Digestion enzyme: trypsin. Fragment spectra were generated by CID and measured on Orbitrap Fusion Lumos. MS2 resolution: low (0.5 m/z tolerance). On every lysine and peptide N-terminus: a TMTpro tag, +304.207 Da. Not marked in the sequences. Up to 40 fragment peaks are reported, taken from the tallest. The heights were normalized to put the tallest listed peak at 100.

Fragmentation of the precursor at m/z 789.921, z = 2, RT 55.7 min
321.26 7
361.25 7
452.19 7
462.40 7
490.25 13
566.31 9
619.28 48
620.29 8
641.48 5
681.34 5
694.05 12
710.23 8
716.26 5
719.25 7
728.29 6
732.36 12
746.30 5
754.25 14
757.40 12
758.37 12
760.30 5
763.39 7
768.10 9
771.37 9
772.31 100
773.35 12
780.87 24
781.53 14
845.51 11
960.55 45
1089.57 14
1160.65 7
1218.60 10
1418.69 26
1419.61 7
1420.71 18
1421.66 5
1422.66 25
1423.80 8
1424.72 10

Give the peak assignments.
361.25: y3 +VSR, 1160.65: y10, 732.36: b4, 845.51: b5 +I, 1218.60: b8 +DEE, 716.26: y6-H2O, 462.40: a2, 490.25: y4 or b2, 619.28: y5 or b3, 960.55: y8 or b6, 1089.57: y9 or b7, 780.87: prec-H2O^2

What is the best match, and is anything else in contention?
NAEIIDEEVSR
Probability correct: 0.99